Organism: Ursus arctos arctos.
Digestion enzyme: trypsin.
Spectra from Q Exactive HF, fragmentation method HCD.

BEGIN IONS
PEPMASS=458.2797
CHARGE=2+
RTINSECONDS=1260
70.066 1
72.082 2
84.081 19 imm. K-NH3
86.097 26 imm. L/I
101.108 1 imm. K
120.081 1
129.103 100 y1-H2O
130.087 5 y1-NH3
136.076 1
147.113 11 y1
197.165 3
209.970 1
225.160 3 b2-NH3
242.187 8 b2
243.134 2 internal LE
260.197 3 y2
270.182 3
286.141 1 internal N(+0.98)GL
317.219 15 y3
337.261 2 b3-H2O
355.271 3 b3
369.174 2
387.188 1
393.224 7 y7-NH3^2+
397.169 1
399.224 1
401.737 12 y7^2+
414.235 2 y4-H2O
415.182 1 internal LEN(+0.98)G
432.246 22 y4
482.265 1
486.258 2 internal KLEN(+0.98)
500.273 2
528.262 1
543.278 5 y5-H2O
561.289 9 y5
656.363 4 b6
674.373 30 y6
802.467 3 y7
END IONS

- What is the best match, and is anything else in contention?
  LKLEN(+0.98)GLK (very strong, 99%)

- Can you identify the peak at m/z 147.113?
  mz=147.113; ion=y1; description=the last residue (K), charge 1+

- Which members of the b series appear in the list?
  b2, b3 and b6.

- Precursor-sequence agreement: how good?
  The calculated value is m/z 458.2791, and the resulting error is +1.3 ppm.

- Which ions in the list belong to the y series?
  y1, y2, y3, y4, y5, y6 and y7.